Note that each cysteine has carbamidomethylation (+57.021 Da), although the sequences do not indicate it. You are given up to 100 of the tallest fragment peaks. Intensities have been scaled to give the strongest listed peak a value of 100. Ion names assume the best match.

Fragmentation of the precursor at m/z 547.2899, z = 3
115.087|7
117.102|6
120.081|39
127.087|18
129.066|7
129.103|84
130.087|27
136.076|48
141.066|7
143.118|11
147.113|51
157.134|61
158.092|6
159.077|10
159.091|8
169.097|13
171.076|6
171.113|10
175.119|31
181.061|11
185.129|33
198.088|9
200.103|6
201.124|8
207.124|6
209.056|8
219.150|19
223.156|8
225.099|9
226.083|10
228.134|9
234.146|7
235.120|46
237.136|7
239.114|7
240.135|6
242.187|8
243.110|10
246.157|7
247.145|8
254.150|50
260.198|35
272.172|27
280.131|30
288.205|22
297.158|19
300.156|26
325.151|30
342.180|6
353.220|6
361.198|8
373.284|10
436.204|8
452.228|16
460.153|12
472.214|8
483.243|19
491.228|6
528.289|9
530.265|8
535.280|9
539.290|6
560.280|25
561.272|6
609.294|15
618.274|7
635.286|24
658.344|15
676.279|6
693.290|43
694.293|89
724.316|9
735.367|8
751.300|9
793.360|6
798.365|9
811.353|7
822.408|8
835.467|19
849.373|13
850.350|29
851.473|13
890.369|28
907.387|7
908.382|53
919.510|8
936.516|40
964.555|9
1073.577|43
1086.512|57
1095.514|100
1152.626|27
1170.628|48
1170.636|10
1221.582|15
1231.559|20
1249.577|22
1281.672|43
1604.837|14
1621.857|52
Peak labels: 129.103: y1-H2O, 130.087: y1-NH3, 136.076: imm. Y, 147.113: y1, 225.099: b2-H2O, 226.083: b2-NH3, 242.187: y2-H2O, 243.110: b2, 260.198: y2, 325.151: b3-NH3, 342.180: b3, 373.284: y3, 452.228: b4-H2O, 528.289: y9-H2O++, 835.467: y7, 936.516: y8, 1073.577: y9, 1086.512: b10-H2O, 1152.626: y10-H2O, 1170.628: y10, 1249.577: b11-H2O, 1281.672: y11-NH3
ID: QNVQPHTGNQYILK
Conf.: secure, 99%
Lower-ranked matches: nothing close
Modifications: none
Precursor mass error: +0.0 ppm
Share of listed intensity explained: 32%
Bonds covered: 9 of 13
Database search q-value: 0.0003
Protein match: RNA-directed DNA polymerase (HWQ14_04565, A0A7H8UBR1)
Location: 101-114
Organism: Enterobacter cloacae
Precursor neutral mass: 1638.848 Da

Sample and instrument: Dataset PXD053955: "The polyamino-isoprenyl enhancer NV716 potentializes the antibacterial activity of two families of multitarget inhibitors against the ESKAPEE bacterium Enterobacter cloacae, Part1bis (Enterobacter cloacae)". Sample origin: Enterobacter cloacae. The study tests whether the membrane-permeabilizing enhancer NV716 lets oxadiazolone (OX) and cyclipostin/cyclophostin (CyC) inhibitors act on Enterobacter cloacae. It identifies their protein targets by click-chemistry activity-based protein profiling. Cultures were treated with alkyne probes iBPyneOX or CyC32yne plus NV716, or DMSO plus NV716 as the control. Biotin-clicked proteins were enriched on streptavidin and compared by label-free quantification. Experimental condition: strain: ATCC 23355; material: cell lysate; extract: streptavidin enrichment of click-labelled proteins. Enzyme used for proteolysis: trypsin. Spectra were acquired on Q Exactive Plus. Multiply charged fragments may be listed at their singly charged m/z, since the data were charge-deconvoluted.